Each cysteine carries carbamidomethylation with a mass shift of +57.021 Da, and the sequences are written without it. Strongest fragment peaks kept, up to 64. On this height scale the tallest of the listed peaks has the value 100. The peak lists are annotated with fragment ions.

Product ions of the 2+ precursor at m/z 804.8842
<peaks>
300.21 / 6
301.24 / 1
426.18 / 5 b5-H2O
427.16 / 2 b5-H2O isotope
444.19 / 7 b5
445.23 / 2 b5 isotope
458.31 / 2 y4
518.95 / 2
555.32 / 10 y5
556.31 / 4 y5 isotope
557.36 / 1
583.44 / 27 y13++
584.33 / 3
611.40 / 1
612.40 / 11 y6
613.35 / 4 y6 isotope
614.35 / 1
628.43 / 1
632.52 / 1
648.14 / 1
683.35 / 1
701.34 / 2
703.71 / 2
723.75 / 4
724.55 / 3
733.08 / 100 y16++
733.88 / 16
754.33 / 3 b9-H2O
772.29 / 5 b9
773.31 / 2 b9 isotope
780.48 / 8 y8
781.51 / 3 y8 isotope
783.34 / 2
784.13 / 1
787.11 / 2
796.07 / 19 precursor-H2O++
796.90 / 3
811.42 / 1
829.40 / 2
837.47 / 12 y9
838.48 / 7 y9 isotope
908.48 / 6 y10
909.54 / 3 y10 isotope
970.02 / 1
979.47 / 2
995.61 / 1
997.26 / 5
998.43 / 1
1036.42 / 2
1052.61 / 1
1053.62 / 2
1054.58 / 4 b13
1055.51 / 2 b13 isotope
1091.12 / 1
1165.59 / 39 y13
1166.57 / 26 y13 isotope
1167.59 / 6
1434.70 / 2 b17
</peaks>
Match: GSP(+15.99)GEP(+15.99)GSAGPAGPP(+15.99)GLR
Certainty: leaning, 70%
Other candidates: none of these (doubtful, 30%)

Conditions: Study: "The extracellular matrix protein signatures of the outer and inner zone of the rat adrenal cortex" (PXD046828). The sample was prepared from Rattus norvegicus. The study compares the extracellular matrix proteome of the outer fraction (capsule, subcapsular cells and zona glomerulosa) and the inner fraction (zona fasciculata/reticularis) of the rat adrenal cortex after decellularization. Samples from male and female rats (three pooled samples per sex and fraction, five animals each) were also compared by sex using label-free quantification. Recorded for this sample: strain: Sprague-Dawley; extract: decellularized extracellular matrix; sex: female. The protein sample was treated with trypsin for digestion. Tandem mass spectra were obtained on LTQ Orbitrap Velos by means of CID fragmentation. Fragments were measured at unit resolution, so match them within 0.5 m/z.